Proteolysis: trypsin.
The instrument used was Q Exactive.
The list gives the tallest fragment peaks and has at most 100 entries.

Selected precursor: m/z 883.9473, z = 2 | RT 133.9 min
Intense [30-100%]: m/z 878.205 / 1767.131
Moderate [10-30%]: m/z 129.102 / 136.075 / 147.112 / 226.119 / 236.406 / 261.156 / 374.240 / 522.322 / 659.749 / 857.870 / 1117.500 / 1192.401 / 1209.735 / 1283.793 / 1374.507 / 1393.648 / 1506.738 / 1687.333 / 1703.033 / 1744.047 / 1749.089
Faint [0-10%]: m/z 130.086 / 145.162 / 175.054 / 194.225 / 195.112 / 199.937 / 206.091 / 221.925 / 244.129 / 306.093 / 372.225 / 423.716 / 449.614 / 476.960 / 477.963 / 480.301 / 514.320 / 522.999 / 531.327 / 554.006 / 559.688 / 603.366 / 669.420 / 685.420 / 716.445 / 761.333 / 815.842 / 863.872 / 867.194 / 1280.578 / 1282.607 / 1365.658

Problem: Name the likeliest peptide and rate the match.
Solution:
* (+43.01)-MMALDREVQYLLNK, 85%

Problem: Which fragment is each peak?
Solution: y1 147.112, y2 261.156, y3 374.240, b1 175.054, b2 306.093, b6 761.333, b9 1117.500, b10 1280.578, b11 1393.648, b12 1506.738, y1-H2O 129.102, y1-NH3 130.086, y2-NH3 244.129, a11 1365.658, Y immonium 136.075

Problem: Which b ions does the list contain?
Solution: b1, b2, b6, b9, b10, b11 and b12.

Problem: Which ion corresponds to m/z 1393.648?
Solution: The peak at m/z 1393.648 is assigned to b11, which represents the first 11 residues (MMALDREVQYL), charge 1+.

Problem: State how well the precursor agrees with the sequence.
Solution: Computed m/z 883.9500, giving -3.1 ppm error.

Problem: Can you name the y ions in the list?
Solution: y1, y2 and y3.